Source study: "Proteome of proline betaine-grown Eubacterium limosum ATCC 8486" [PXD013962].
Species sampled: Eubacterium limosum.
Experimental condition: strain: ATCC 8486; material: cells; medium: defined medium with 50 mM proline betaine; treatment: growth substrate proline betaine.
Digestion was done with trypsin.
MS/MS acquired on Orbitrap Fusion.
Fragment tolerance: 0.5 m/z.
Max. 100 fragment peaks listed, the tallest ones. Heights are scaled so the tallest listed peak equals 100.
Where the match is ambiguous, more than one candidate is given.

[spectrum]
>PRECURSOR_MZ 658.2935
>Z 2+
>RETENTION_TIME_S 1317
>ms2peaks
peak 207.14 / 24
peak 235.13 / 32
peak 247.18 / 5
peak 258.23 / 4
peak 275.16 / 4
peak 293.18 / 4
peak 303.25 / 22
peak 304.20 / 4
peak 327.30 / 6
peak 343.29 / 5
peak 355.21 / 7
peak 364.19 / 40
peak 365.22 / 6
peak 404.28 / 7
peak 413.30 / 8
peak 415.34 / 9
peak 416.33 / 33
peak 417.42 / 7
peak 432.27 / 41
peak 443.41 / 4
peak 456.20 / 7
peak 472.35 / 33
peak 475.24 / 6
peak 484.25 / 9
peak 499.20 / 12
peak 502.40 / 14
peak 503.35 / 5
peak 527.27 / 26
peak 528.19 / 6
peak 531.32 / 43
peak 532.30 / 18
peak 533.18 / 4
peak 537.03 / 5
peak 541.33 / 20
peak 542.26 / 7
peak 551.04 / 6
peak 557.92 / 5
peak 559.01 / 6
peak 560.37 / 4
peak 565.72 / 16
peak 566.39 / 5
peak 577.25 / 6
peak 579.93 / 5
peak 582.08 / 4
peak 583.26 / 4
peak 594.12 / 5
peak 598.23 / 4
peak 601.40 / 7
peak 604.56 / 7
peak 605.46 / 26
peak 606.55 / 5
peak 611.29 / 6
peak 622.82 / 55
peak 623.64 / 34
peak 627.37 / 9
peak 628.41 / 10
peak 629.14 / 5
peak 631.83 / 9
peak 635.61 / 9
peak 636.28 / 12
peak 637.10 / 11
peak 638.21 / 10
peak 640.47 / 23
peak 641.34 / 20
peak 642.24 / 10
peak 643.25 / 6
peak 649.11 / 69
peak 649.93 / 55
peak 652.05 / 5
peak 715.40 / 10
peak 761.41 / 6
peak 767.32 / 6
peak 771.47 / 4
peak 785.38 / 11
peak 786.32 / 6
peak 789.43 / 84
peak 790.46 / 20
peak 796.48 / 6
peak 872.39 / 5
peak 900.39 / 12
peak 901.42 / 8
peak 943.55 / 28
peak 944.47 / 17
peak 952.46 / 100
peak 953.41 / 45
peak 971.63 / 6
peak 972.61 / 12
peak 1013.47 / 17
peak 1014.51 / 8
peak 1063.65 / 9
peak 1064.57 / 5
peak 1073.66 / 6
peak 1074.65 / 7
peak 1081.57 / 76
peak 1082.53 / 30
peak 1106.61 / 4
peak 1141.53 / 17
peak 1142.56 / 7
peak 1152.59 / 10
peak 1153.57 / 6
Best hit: YAEYEEDIQR - very strong
Elemental formula: C57H82N14O22
Precursor mass error: -0.3 ppm
Bond coverage: 8 of 9
Observed mass: 1314.572 Da
Order taken from the database: none
Fragment assignments:
mz,ion
207.14,a2+
235.13,b2+
303.25,y2+
364.19,b3+
365.22,b3+ isotope
416.33,y3+
417.42,y3+ isotope
499.20,a4+
527.27,b4+
528.19,b4+ isotope
531.32,y4+
532.30,y4+ isotope
541.33,y8++
649.11,parent-H2O++
767.32,b6-H2O+
771.47,y6-H2O+
785.38,b6+
786.32,b6+ isotope
789.43,y6+
790.46,y6+ isotope
872.39,a7+
900.39,b7+
901.42,b7+ isotope
952.46,y7+
953.41,y7+ isotope
1013.47,b8+
1014.51,b8+ isotope
1081.57,y8+
1082.53,y8+ isotope
1141.53,b9+
1142.56,b9+ isotope
1152.59,y9+
1153.57,y9+ isotope